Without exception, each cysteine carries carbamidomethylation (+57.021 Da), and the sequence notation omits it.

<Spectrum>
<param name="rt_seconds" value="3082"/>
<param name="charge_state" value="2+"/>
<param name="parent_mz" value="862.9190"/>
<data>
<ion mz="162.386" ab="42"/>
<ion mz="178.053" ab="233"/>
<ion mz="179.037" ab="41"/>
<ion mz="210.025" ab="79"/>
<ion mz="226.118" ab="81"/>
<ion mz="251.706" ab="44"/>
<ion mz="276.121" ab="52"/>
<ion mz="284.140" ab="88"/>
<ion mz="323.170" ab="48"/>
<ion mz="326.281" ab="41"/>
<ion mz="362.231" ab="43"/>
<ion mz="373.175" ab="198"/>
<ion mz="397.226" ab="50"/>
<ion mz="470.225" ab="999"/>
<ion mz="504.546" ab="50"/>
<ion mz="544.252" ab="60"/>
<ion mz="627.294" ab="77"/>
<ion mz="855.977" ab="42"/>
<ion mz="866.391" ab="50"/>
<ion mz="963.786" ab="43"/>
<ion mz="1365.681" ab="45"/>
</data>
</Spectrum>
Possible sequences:
* VAPWIM[Oxidation]TPNTQPPQE [0.60]
Neutral mass: 1723.823 Da
Assignments: y2 = 276.121; y3 = 373.175; y4 = 470.225; internal QP = 226.118; internal PW = 284.140; internal QPP = 323.170; internal PWI = 397.226

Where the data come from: Protein cleavage by trypsin. Fragmentation: HCD; instrument: Q Exactive.